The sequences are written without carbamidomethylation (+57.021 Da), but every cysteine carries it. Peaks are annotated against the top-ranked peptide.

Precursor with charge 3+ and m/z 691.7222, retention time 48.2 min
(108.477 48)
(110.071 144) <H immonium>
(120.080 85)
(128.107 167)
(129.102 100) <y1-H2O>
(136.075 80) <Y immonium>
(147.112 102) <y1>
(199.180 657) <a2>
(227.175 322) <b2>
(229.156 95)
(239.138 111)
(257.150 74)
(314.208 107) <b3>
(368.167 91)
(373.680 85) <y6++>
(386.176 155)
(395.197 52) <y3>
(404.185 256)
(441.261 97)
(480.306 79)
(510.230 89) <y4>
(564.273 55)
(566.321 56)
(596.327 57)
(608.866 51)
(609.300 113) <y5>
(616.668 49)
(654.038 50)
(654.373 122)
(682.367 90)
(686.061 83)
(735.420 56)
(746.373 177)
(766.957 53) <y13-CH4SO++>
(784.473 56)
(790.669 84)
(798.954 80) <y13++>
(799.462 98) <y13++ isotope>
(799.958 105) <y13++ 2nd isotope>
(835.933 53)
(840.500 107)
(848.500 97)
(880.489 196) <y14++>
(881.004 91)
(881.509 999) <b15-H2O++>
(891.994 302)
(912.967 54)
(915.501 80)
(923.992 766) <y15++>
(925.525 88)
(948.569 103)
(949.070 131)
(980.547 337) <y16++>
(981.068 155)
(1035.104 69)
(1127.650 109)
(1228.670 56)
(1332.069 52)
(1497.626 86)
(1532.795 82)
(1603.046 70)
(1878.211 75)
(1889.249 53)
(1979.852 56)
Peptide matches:
1) LLSYIQRLVQIHVDTM[Oxidation]K, very high
Calculated monoisotopic mass: 2072.1452 Da
Precursor error: -0.2 ppm
Share of listed intensity explained: 52%
Bond coverage: 9 of 16
Source protein: Deoxynucleoside triphosphate triphosphohydrolase SAMHD1 (SAMHD1, Q9Y3Z3)
Position in protein: 100-116
Measured neutral mass: 2072.145 Da
Stretches of unproven order: I5-I11, T15-M16

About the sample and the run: The sample originates from Homo sapiens. The digestion used trypsin. Note that fragmentation was by HCD.